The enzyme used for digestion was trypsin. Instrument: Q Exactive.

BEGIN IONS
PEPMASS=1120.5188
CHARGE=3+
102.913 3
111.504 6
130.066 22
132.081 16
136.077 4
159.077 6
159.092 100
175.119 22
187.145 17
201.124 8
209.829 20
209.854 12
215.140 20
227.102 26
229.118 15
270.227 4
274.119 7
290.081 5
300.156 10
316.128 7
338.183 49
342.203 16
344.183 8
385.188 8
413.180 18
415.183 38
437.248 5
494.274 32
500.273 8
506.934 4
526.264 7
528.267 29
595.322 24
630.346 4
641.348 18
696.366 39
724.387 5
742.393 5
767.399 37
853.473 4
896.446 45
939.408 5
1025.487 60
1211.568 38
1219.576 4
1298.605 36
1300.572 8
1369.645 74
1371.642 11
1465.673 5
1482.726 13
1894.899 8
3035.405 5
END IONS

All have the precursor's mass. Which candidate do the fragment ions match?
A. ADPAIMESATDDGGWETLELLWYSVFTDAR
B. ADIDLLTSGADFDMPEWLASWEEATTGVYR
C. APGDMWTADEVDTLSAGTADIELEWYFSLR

It is B, ADIDLLTSGADFDMPEWLASWEEATTGVYR. Matched b and y ions by option: 1 for A, 21 for B and 1 for C.

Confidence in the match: 99%
Annotated peaks: 175.119 (y1), 338.183 (y2), 437.248 (y3), 494.274 (y4), 595.322 (y5), 696.366 (y6), 767.399 (y7), 896.446 (y8), 1025.487 (y9), 1211.568 (y10), 1298.605 (y11), 1369.645 (y12), 1482.726 (y13), 1894.899 (y16), 300.156 (b3), 415.183 (b4), 528.267 (b5), 641.348 (b6), 742.393 (b7), 1219.576 (b12), 1465.673 (b14), 1300.572 (y23-H2O 2+), 724.387 (b7-H2O), 159.077 (a2), 500.273 (a5), 187.145 (int LT-CO), 201.124 (int DI-CO), 215.140 (int LT), 227.102 (int PE), 229.118 (int DI), 274.119 (int SW), 316.128 (int EW), 342.203 (int IDL), 413.180 (int PEW), 526.264 (int PEWL), 136.077 (imm(Y)), 159.092 (imm(W))